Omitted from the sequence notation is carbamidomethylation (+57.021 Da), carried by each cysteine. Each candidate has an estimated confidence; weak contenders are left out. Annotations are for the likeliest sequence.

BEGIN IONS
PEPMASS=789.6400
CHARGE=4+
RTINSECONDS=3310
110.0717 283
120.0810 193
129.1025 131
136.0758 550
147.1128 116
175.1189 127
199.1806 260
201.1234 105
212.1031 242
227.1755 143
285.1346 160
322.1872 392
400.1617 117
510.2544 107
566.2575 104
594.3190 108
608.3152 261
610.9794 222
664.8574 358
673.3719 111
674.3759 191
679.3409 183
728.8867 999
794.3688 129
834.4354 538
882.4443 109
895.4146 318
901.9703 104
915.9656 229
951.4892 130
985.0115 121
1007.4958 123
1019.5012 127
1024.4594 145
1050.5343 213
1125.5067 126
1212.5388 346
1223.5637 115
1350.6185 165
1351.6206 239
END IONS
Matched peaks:
* 175.12 = y1
* 322.19 = y2
* 566.26 = y4
* 679.34 = y5
* 794.37 = y6
* 895.41 = y7
* 1024.46 = y8
* 1125.51 = y9
* 1212.54 = y10
* 882.44 = b8
* 1019.50 = b9
* 510.25 = b9++
* 608.32 = b11++
* 664.86 = b12++
* 728.89 = b13++
* 834.44 = b15++
* 915.97 = b16++
* 610.98 = b16+++
* 201.12 = internal-LS
* 212.10 = internal-NP
* 110.07 = Imm-H
* 120.08 = Imm-F
* 136.08 = Imm-Y
Candidate sequences:
* LRSANPQDHPVIQPNYLSTETDIEDFR	0.99
PTMs: none
Theoretical neutral mass: 3154.5320 Da
Bonds covered: 16 of 26
Source protein: Choline dehydrogenase, mitochondrial (CHDH, Q8NE62)
Measured neutral mass: 3154.531 Da

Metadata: The sample is from Homo sapiens. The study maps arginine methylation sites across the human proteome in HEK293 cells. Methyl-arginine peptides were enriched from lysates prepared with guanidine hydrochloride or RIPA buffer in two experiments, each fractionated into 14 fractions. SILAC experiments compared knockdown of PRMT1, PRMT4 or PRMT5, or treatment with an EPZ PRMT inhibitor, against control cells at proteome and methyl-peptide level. Sample conditions: strain: HEK293; material: cells; extract: total proteome; method: SILAC labelling; fraction: 10. Protease used: trypsin. Fragmentation = HCD.